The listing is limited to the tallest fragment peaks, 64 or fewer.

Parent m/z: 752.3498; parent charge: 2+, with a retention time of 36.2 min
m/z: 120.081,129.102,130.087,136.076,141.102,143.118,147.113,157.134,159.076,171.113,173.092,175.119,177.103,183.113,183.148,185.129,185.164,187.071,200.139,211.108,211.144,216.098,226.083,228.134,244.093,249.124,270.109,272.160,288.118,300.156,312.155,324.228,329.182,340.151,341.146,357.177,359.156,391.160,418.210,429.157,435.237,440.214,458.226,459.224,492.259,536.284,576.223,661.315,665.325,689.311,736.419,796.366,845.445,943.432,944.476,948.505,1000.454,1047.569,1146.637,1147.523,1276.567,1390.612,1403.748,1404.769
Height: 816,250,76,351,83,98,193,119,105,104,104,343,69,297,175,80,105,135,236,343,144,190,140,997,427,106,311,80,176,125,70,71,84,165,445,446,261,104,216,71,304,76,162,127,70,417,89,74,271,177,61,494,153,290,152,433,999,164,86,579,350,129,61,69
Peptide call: INEFGFMETPYR, 0.99
Chemical formula: C69H98N16O20S
Calculated monoisotopic mass: 1502.6864 Da
Precursor error: -0.9 ppm
Backbone bonds with an ion: 10 of 11
Residues whose order the peaks leave open: P10-Y11
Assigned peaks:
imm. F 120.081
imm. Y 136.076
y1 175.119
a2 200.139
b2-NH3 211.108
internal-NE-CO 216.098
internal-NE-H2O 226.083
b2 228.134
internal-NE 244.093
a3 329.182
b3-NH3 340.151
b3 357.177
internal-NEF 391.160
y3-NH3 418.210
y3 435.237
y4 536.284
y5 665.325
y6 796.366
y7 943.432
y8 1000.454
y9 1147.523
y10 1276.567
y11 1390.612

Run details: The proteins underwent trypsin digestion. Acquisition details: instrument Q Exactive HF, fragmentation HCD.